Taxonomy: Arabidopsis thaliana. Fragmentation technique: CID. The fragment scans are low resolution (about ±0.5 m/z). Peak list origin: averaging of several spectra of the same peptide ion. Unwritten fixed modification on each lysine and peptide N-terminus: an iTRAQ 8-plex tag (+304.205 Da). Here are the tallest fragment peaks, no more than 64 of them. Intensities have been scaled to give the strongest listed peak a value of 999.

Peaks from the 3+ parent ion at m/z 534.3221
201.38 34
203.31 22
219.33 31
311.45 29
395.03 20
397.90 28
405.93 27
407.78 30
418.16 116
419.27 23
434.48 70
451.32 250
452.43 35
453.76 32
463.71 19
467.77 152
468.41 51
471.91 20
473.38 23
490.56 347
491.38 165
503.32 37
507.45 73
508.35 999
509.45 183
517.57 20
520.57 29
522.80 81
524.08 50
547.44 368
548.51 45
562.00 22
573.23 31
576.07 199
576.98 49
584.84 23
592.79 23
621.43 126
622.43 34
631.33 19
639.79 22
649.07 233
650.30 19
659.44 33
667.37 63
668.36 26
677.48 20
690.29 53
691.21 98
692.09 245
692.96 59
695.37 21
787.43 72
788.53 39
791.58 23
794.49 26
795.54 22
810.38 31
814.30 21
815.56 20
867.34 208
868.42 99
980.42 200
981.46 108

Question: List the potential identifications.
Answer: EAYAAGLLGK, probability 99%

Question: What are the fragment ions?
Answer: 508.35: y2; 547.44: b8++; 490.56: b7++; 451.32: y1; 867.34: b6; 980.42: b7; 576.07: b9++; 509.45: y2 isotope; 467.77: y7++; 621.43: y3; 981.46: b7 isotope; 868.42: b6 isotope; 452.43: y1 isotope; 622.43: y3 isotope; 810.38: b5; 791.58: y5

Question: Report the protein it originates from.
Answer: NADH dehydrogenase [ubiquinone] flavoprotein 1, mitochondrial (At5g08530, Q9FNN5), residues 198 to 207.

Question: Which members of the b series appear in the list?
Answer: b5, b6, b7, b8 and b9.

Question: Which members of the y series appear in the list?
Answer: y1, y2, y3, y5 and y7.